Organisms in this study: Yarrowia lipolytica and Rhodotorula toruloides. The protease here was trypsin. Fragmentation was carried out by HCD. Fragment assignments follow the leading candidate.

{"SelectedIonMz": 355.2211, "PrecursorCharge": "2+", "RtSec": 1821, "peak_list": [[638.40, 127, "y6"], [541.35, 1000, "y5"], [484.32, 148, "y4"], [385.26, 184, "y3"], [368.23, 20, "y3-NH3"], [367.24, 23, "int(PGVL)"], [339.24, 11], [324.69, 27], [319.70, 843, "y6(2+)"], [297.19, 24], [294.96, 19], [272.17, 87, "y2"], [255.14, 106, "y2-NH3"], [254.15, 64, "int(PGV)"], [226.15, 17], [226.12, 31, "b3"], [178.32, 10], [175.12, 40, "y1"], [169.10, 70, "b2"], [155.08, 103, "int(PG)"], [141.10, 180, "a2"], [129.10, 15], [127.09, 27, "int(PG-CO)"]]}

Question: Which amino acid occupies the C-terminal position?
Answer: Arginine, symbol R.

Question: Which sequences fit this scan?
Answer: APGVLPR (firm, 99%)

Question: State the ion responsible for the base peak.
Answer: m/z 541.35: y5, the last 5 residues (GVLPR), charge 1+.

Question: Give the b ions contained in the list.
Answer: b2 and b3.

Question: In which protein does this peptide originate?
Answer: ATP synthase subunit alpha (Rt10032_c03g1679, A0A511KBE9, Rhodotorula toruloides), residues 159 to 165 (not unique: other genes encoding it, 3).

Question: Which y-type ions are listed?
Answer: y1, y2, y3, y4, y5 and y6.